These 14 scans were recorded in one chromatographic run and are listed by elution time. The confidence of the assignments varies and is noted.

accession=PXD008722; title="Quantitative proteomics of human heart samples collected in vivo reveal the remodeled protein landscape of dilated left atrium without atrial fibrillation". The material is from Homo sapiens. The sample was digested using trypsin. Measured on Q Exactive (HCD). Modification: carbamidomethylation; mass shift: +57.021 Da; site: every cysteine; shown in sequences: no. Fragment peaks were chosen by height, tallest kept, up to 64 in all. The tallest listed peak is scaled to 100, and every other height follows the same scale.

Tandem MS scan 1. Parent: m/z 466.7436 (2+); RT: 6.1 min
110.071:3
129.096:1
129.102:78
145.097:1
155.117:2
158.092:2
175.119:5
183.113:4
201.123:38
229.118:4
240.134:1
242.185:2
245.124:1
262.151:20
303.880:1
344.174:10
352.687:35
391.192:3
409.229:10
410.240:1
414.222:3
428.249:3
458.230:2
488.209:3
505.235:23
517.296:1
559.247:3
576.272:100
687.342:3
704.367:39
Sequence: DLKANESR (confident, 99%)
Bond coverage: 7 of 7 | From protein: Spectrin alpha chain, non-erythrocytic 1 (SPTAN1, Q13813)
Matched peaks:
175.119,y(1)
262.151,y(2)
391.192,y(3)
505.235,y(4)
576.272,y(5)
704.367,y(6)
352.687,y(6)^2
409.229,y(7)^2
229.118,b(2)
428.249,b(4)
158.092,y(1)-NH3
245.124,y(2)-NH3
488.209,y(4)-NH3
559.247,y(5)-NH3
687.342,y(6)-NH3
344.174,y(6)-NH3^2
410.240,b(4)-H2O
201.123,a(2)
458.230,precursor-NH3^2
242.185,internal-LK

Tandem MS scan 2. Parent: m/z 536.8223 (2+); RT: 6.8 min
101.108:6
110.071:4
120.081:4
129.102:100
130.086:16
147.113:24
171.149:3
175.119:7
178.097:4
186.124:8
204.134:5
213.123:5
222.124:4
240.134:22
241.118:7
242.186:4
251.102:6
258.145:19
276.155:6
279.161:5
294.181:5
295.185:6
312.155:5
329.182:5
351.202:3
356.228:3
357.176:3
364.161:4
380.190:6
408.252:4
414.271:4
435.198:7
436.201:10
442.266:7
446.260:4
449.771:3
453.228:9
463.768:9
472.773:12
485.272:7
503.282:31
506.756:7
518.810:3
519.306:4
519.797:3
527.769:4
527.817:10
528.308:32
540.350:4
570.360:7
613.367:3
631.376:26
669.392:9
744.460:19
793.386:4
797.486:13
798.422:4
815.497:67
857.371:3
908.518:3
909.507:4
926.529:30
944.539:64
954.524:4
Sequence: KEALKGGLEK (confident, 99%)
Bond coverage: 8 of 9 | From protein: Dystrophin (DMD, P11532)
Matched peaks:
147.113,y(1)
276.155,y(2)
446.260,y(4)
503.282,y(5)
631.376,y(6)
744.460,y(7)
815.497,y(8)
408.252,y(8)^2
944.539,y(9)
472.773,y(9)^2
258.145,b(2)
329.182,b(3)
442.266,b(4)
570.360,b(5)
797.486,b(8)
926.529,b(9)
463.768,b(9)^2
129.102,y(1)-H2O
130.086,y(1)-NH3
485.272,y(5)-H2O
613.367,y(6)-H2O
240.134,b(2)-H2O
241.118,b(2)-NH3
312.155,b(3)-NH3
908.518,b(9)-H2O
909.507,b(9)-NH3
101.108,a(1)
414.271,a(4)
527.817,precursor-H2O^2
528.308,precursor-NH3^2
186.124,internal-KG
242.186,internal-LK
356.228,internal-LKGG
357.176,internal-GGLE

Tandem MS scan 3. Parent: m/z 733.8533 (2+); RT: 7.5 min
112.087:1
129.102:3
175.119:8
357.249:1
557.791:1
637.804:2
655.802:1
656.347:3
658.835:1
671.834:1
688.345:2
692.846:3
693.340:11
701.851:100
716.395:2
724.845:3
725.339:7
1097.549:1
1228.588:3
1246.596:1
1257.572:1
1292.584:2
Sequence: KCYEM[Oxidation]ASHLRR (tentative, 60%)
Matched peaks:
175.119,y(1)
1292.584,b(10)
1228.588,b(10)-CH4SO
637.804,b(10)-H2O^2
701.851,precursor-CH4SO^2
724.845,precursor-H2O^2
725.339,precursor-NH3^2
112.087,R-NH3 immonium

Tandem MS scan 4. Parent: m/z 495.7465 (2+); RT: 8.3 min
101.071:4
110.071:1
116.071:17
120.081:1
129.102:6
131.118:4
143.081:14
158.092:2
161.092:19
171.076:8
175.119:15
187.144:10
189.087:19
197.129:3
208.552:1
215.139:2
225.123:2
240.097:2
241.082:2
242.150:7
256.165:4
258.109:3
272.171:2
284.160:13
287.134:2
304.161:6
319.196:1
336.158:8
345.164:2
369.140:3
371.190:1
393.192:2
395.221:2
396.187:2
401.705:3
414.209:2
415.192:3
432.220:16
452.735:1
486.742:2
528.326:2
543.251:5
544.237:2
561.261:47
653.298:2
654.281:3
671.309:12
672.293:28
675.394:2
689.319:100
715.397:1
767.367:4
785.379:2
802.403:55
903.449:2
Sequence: STIQEQER (confident, 99%)
Bond coverage: 7 of 7
Matched peaks:
175.119,y(1)
304.161,y(2)
432.220,y(3)
561.261,y(4)
689.319,y(5)
345.164,y(5)^2
802.403,y(6)
401.705,y(6)^2
903.449,y(7)
189.087,b(2)
158.092,y(1)-NH3
287.134,y(2)-NH3
414.209,y(3)-H2O
415.192,y(3)-NH3
543.251,y(4)-H2O
544.237,y(4)-NH3
671.309,y(5)-H2O
672.293,y(5)-NH3
336.158,y(5)-H2O^2
785.379,y(6)-NH3
393.192,y(6)-NH3^2
171.076,b(2)-H2O
284.160,b(3)-H2O
161.092,a(2)
486.742,precursor-H2O^2
187.144,internal-TI-CO
197.129,internal-TI-H2O
215.139,internal-TI
240.097,internal-QE-H2O
242.150,internal-IQ
258.109,internal-QE
371.190,internal-IQE
101.071,Q immonium

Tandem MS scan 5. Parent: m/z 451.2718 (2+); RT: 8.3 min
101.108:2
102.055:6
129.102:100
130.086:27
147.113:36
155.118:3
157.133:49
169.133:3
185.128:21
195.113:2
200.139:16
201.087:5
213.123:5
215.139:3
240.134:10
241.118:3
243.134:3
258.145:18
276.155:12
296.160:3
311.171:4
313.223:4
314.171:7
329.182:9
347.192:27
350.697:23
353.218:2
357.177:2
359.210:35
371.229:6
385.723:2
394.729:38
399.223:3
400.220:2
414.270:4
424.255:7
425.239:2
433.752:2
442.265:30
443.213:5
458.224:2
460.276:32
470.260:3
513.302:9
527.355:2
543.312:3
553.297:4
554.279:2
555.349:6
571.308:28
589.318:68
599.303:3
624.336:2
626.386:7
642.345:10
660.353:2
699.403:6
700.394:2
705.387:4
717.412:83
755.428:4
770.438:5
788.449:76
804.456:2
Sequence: LAKEIAEK (confident, 99%)
Bond coverage: 7 of 7 | From protein: NADH dehydrogenase [ubiquinone] 1 alpha subcomplex subunit 10, mitochondrial (NDUFA10, O95299)
Matched peaks:
147.113,y(1)
276.155,y(2)
347.192,y(3)
460.276,y(4)
589.318,y(5)
717.412,y(6)
359.210,y(6)^2
788.449,y(7)
394.729,y(7)^2
185.128,b(2)
313.223,b(3)
442.265,b(4)
555.349,b(5)
626.386,b(6)
755.428,b(7)
129.102,y(1)-H2O
130.086,y(1)-NH3
258.145,y(2)-H2O
329.182,y(3)-H2O
571.308,y(5)-H2O
699.403,y(6)-H2O
350.697,y(6)-NH3^2
770.438,y(7)-H2O
385.723,y(7)-H2O^2
424.255,b(4)-H2O
425.239,b(4)-NH3
213.123,b(4)-NH3^2
157.133,a(2)
414.270,a(4)
527.355,a(5)
200.139,internal-AK
201.087,internal-AE
215.139,internal-EI-CO
243.134,internal-EI
296.160,internal-EIA-H2O
314.171,internal-EIA
353.218,internal-KEI-H2O
371.229,internal-KEI
443.213,internal-EIAE
101.108,K immonium
102.055,E immonium

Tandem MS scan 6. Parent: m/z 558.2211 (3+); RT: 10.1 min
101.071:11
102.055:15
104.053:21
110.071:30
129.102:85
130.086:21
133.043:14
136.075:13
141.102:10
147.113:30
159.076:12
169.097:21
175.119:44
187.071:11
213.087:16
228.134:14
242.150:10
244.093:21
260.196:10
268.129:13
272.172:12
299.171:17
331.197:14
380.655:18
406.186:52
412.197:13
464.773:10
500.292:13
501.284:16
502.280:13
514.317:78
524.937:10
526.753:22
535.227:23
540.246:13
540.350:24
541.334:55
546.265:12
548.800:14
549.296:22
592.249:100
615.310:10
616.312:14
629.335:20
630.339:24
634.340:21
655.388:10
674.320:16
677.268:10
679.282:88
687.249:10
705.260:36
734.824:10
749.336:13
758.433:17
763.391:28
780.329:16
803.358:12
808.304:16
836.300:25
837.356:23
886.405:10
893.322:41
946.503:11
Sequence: CDERGSMGTSGEACR (confident, 99%)
Bond coverage: 8 of 14 | From protein: Basement membrane-specific heparan sulfate proteoglycan core protein (HSPG2, P98160)
Matched peaks:
175.119,y(1)
406.186,y(3)
535.227,y(4)
592.249,y(5)
679.282,y(6)
780.329,y(7)
837.356,y(8)
705.260,b(6)
836.300,b(7)
893.322,b(8)
687.249,b(6)-H2O
133.043,a(1)
677.268,a(6)
808.304,a(7)
102.055,E immonium
104.053,M immonium

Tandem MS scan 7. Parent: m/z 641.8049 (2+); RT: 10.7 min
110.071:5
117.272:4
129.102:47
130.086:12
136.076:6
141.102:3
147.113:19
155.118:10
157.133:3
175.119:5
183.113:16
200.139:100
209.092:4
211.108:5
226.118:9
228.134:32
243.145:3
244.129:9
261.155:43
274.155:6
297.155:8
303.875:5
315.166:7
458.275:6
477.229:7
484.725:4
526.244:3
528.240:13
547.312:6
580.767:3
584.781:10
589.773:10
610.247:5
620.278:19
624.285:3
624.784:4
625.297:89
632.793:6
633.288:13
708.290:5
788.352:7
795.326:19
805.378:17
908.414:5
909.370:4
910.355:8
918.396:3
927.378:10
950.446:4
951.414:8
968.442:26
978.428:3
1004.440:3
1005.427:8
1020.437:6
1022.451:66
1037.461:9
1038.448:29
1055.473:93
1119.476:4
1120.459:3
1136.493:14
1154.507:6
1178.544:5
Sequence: NLSYGRDTDNK (confident, 99%)
Bond coverage: 7 of 10 | From protein: Splicing regulator ARVCF (ARVCF, O00192)
Matched peaks:
147.113,y(1)
261.155,y(2)
477.229,y(4)
805.378,y(7)
968.442,y(8)
484.725,y(8)^2
1055.473,y(9)
528.240,y(9)^2
584.781,y(10)^2
228.134,b(2)
315.166,b(3)
1022.451,b(9)
1136.493,b(10)
129.102,y(1)-H2O
130.086,y(1)-NH3
243.145,y(2)-H2O
244.129,y(2)-NH3
788.352,y(7)-NH3
951.414,y(8)-NH3
1037.461,y(9)-H2O
1038.448,y(9)-NH3
211.108,b(2)-NH3
297.155,b(3)-H2O
1004.440,b(9)-H2O
1005.427,b(9)-NH3
1119.476,b(10)-NH3
200.139,a(2)
632.793,precursor-H2O^2
633.288,precursor-NH3^2
136.076,Y immonium

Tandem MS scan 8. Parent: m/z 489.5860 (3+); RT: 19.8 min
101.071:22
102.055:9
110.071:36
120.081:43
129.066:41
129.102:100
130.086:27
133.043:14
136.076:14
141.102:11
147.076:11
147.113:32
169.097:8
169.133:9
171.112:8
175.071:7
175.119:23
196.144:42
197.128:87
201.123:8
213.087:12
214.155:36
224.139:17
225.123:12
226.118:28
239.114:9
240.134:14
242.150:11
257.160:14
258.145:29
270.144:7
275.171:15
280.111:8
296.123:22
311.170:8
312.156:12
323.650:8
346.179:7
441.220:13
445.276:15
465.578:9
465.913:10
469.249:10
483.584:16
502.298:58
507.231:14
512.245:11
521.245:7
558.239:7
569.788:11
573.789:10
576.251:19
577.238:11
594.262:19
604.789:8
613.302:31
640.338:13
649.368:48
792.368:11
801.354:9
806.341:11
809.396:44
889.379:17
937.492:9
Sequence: QISSNKCFGGLQK (confident, 99%)
Bond coverage: 9 of 12 | From protein: S-formylglutathione hydrolase (ESD, P10768)
Matched peaks:
147.113,y(1)
275.171,y(2)
445.276,y(4)
502.298,y(5)
649.368,y(6)
809.396,y(7)
937.492,y(8)
469.249,y(8)^2
569.788,y(10)^2
613.302,y(11)^2
242.150,b(2)
129.102,y(1)-H2O
130.086,y(1)-NH3
257.160,y(2)-H2O
258.145,y(2)-NH3
792.368,y(7)-NH3
604.789,y(11)-NH3^2
224.139,b(2)-H2O
225.123,b(2)-NH3
311.170,b(3)-H2O
312.156,b(3)-NH3
512.245,b(5)-H2O
640.338,b(6)-H2O
801.354,b(7)-NH3
101.071,a(1)
214.155,a(2)
483.584,precursor-H2O^3
147.076,internal-SS-CO
171.112,internal-GL
175.071,internal-SS
201.123,internal-IS
120.081,F immonium
133.043,C(cam) immonium

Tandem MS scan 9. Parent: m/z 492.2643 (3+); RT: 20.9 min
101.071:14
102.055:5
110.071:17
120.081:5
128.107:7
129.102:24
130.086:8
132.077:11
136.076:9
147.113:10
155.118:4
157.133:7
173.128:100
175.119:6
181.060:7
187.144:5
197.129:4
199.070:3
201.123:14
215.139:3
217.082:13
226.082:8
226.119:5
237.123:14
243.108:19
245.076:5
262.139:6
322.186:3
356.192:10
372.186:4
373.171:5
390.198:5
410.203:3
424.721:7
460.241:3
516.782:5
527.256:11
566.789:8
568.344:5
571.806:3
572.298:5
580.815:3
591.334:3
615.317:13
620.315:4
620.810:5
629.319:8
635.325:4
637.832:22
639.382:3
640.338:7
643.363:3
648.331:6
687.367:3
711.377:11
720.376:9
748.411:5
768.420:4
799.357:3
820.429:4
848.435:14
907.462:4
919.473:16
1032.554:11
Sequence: TVNQLAHALHQDK (confident, 99%)
Bond coverage: 12 of 12 | From protein: Mitofusin-2 (MFN2, O95140)
Matched peaks:
147.113,y(1)
262.139,y(2)
390.198,y(3)
527.256,y(4)
640.338,y(5)
711.377,y(6)
356.192,y(6)^2
848.435,y(7)
424.721,y(7)^2
919.473,y(8)
460.241,y(8)^2
1032.554,y(9)
516.782,y(9)^2
580.815,y(10)^2
637.832,y(11)^2
687.367,y(12)^2
201.123,b(2)
129.102,y(1)-H2O
130.086,y(1)-NH3
372.186,y(3)-H2O
373.171,y(3)-NH3
571.806,y(10)-H2O^2
572.298,y(10)-NH3^2
629.319,y(11)-NH3^2
173.128,a(2)
243.108,internal-NQ
322.186,internal-LAH
101.071,Q immonium
110.071,H immonium

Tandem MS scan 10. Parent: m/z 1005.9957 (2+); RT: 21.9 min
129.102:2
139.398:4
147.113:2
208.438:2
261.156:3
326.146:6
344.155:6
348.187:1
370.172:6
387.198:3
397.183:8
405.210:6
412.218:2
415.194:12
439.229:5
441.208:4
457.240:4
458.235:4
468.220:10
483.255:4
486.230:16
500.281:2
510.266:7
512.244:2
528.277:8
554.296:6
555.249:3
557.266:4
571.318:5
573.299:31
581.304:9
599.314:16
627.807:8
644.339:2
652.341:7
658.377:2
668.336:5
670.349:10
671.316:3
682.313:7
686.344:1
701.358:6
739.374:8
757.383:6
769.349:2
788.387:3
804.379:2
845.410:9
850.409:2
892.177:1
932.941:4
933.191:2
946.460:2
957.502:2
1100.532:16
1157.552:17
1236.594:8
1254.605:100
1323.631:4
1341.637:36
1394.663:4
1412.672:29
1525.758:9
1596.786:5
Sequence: AASGGAALASPGPGTGSGAPAGSGGK (confident, 99%)
Bond coverage: 18 of 25 | From protein: Ras-interacting protein 1 (RASIP1, Q5U651)
Matched peaks:
147.113,y(1)
261.156,y(3)
348.187,y(4)
405.210,y(5)
573.299,y(7)
644.339,y(8)
701.358,y(9)
788.387,y(10)
845.410,y(11)
946.460,y(12)
1100.532,y(14)
1157.552,y(15)
1254.605,y(16)
627.807,y(16)^2
1341.637,y(17)
671.316,y(17)^2
1412.672,y(18)
1525.758,y(19)
1596.786,y(20)
344.155,b(5)
415.194,b(6)
486.230,b(7)
599.314,b(8)
670.349,b(9)
757.383,b(10)
129.102,y(1)-H2O
387.198,y(5)-H2O
458.235,y(6)-H2O
1236.594,y(16)-H2O
1323.631,y(17)-H2O
1394.663,y(18)-H2O
326.146,b(5)-H2O
397.183,b(6)-H2O
468.220,b(7)-H2O
581.304,b(8)-H2O
652.341,b(9)-H2O
739.374,b(10)-H2O
571.318,a(8)
370.172,internal-PAGSG

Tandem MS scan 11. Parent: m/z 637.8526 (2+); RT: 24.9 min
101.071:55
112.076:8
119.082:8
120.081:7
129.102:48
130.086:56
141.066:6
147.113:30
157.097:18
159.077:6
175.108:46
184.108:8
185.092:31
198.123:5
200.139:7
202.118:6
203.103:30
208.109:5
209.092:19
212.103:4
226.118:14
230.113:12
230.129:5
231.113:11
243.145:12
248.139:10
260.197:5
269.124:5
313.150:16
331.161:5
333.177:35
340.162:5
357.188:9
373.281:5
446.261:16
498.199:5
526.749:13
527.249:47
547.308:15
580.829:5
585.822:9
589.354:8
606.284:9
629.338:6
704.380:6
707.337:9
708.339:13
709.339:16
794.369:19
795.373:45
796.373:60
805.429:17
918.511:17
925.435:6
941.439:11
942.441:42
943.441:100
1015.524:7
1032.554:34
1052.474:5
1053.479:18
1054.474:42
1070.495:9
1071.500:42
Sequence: NKNLTDTDLIK (confident, 99%)
Bond coverage: 9 of 10 | From protein: LYR motif-containing protein 1 (LYRM1, O43325)
Matched peaks:
147.113,y(1)
260.197,y(2)
373.281,y(3)
589.354,y(5)
704.380,y(6)
805.429,y(7)
918.511,y(8)
1032.554,y(9)
580.829,y(10)^2
243.145,b(2)
357.188,b(3)
129.102,y(1)-H2O
130.086,y(1)-NH3
226.118,b(2)-NH3
340.162,b(3)-NH3
629.338,precursor-NH3^2
Probably co-isolated: TTQFSCTLGEK [z=2] - b(2) 203.103, b(3) 331.161, y(3) 333.177, y(4) 446.261, y(5) 547.308, y(6) 707.337, y(7) 794.369, y(8) 941.439

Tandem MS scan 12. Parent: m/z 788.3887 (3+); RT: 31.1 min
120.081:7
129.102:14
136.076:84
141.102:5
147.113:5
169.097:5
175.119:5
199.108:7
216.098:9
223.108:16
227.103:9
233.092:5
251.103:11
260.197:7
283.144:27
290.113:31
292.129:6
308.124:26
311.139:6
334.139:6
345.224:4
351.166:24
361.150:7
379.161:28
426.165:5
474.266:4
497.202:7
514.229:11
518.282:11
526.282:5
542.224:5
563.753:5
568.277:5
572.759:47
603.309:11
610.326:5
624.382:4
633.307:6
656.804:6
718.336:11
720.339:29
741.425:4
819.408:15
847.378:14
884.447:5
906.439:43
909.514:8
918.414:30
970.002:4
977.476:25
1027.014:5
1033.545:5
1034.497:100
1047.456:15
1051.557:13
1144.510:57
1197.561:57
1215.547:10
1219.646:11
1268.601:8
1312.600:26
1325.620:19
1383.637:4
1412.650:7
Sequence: YFDGLKQKAPAPEAEDEEVAR (confident, 99%)
Bond coverage: 15 of 20 | From protein: Retinol dehydrogenase 13 (RDH13, Q8NBN7)
Matched peaks:
175.119,y(1)
345.224,y(3)
474.266,y(4)
603.309,y(5)
718.336,y(6)
847.378,y(7)
918.414,y(8)
1047.456,y(9)
1144.510,y(10)
572.759,y(10)^2
1215.547,y(11)
1312.600,y(12)
656.804,y(12)^2
1383.637,y(13)
884.447,y(16)^2
1027.014,y(19)^2
311.139,b(2)
426.165,b(3)
1051.557,b(9)
526.282,b(9)^2
1219.646,b(11)
610.326,b(11)^2
563.753,y(10)-H2O^2
1033.545,b(9)-H2O
283.144,a(2)
141.102,internal-AP-CO
169.097,internal-AP
199.108,internal-PE-CO
227.103,internal-PE
120.081,F immonium
136.076,Y immonium
Probably co-isolated: YSGAYGASVSDEELK [z=2] - y(1) 147.113, b(2) 251.103, y(2) 260.197, b(3) 308.124, b(4) 379.161, y(4) 518.282, b(5) 542.224, y(5) 633.307, y(6) 720.339, y(7) 819.408, y(8) 906.439, y(9) 977.476, y(10) 1034.497, y(11) 1197.561, y(12) 1268.601, y(13) 1325.620, y(14) 1412.650

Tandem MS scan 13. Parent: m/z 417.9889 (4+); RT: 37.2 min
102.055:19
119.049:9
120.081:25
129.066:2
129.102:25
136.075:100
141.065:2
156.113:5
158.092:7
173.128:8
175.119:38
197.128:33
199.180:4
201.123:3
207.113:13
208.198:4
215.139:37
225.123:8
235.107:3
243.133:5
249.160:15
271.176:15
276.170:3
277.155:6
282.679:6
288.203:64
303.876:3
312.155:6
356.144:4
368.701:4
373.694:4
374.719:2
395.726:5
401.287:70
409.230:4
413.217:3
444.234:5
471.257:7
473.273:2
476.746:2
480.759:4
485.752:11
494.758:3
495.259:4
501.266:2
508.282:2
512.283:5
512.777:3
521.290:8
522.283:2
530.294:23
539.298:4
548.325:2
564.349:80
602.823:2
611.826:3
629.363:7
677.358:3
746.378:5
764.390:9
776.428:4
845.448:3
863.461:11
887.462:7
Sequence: ELSFKKGDTVYILR (fairly confident, 90%)
Bond coverage: 6 of 13 | From protein: Sorbin and SH3 domain-containing protein 2 (SORBS2, O94875)
Matched peaks:
175.119,y(1)
288.203,y(2)
401.287,y(3)
564.349,y(4)
282.679,y(4)^2
243.133,b(2)
395.726,b(7)^2
158.092,y(1)-NH3
271.176,y(2)-NH3
225.123,b(2)-H2O
312.155,b(3)-H2O
887.462,b(8)-H2O
444.234,b(8)-H2O^2
494.758,b(9)-H2O^2
102.055,a(1)
215.139,a(2)
173.128,internal-LS-CO
201.123,internal-LS
207.113,internal-SF-CO
235.107,internal-SF
249.160,internal-YI-CO
276.170,internal-FK
277.155,internal-YI
120.081,F immonium
136.075,Y immonium
495.259,b(9)-H2O^2 M+1

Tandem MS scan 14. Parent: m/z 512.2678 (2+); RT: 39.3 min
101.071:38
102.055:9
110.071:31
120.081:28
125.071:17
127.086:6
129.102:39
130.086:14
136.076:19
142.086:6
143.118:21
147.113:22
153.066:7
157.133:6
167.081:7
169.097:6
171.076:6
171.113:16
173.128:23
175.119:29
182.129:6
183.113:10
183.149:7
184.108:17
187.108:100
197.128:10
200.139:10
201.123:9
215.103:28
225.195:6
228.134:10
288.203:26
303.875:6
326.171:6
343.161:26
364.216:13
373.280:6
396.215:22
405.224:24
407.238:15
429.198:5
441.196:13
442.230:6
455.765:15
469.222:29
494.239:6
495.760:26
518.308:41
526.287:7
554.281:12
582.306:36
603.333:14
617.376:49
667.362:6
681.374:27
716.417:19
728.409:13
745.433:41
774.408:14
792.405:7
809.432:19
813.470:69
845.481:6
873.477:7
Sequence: DVQVLFM[Oxidation]R (confident, 99%)
Bond coverage: 5 of 7 | From protein: 5-oxoprolinase (OPLAH, O14841)
Matched peaks:
175.119,y(1)
469.222,y(3)
582.306,y(4)
681.374,y(5)
809.432,y(6)
405.224,y(6)^2
215.103,b(2)
343.161,b(3)
442.230,b(4)
518.308,y(4)-CH4SO
617.376,y(5)-CH4SO
745.433,y(6)-CH4SO
792.405,y(6)-NH3
187.108,a(2)
101.071,Q immonium
120.081,F immonium